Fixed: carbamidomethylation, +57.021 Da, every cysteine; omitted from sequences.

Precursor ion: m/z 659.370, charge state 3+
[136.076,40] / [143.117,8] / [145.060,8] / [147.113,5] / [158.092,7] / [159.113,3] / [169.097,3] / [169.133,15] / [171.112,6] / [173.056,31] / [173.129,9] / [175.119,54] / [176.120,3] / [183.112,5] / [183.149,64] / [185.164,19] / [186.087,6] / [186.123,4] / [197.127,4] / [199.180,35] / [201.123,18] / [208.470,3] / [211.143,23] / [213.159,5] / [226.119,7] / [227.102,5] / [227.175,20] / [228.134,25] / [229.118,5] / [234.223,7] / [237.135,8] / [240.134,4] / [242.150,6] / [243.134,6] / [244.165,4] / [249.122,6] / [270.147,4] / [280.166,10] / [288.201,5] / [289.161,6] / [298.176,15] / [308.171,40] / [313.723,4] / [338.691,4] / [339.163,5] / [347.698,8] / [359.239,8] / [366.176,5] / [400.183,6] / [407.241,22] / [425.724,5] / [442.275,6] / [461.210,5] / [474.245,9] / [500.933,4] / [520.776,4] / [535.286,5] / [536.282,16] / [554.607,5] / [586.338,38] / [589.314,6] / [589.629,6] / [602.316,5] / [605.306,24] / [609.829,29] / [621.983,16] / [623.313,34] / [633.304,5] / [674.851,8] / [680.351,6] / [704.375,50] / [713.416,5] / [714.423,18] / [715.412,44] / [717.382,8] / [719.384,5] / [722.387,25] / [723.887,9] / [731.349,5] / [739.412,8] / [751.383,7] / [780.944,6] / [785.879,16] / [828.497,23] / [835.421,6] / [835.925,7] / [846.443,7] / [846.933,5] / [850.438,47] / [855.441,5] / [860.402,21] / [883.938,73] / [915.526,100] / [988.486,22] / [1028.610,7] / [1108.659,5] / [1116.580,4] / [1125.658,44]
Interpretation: AVHVESVQPLSLENLALR at M+1
Confidence: fairly confident
Mods: none | Cleavages seen: 14 of 17 | Protein match: Ran guanine nucleotide release factor (RANGRF, Q9HD47) | Protein positions: 79-96 | Precursor neutral mass: 1975.088 Da (M+1 peak) | Order taken from the database: A1-V2, E13-L15
Labelled peaks: 175.12 is y1, 288.20 is y2, 359.24 is y3, 715.41 is y6, 828.50 is y7, 915.53 is y8, 1028.61 is y9, 1125.66 is y10, 171.11 is b2, 308.17 is b3, 407.24 is b4, 536.28 is b5, 623.31 is b6, 722.39 is b7, 850.44 is b8, 425.72 is b8(2+), 474.25 is b9(2+), 158.09 is y1-NH3, 605.31 is b6-H2O, 704.38 is b7-H2O, 143.12 is a2, 173.13 is internal LS-CO, 183.11 is internal LS-H2O, 183.15 is internal PL-CO, 201.12 is internal LS, 211.14 is internal PL, 226.12 is internal QP, 228.13 is internal VQ, 229.12 is internal VE, 237.14 is internal VH, 243.13 is internal LE, 280.17 is internal PLS-H2O, 298.18 is internal PLS, 366.18 is internal HVE, 176.12 is y1 iso1

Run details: The sample under study is from Homo sapiens. Conditions of this sample: material: lung tissue; clinical group: lung squamous cell carcinoma tumor; method: label-free LC-MS/MS, Q Exactive, basic reversed-phase fractionation; fraction: bRPLC fraction 06. Digestion protease: trypsin. Which fragmentation method? HCD.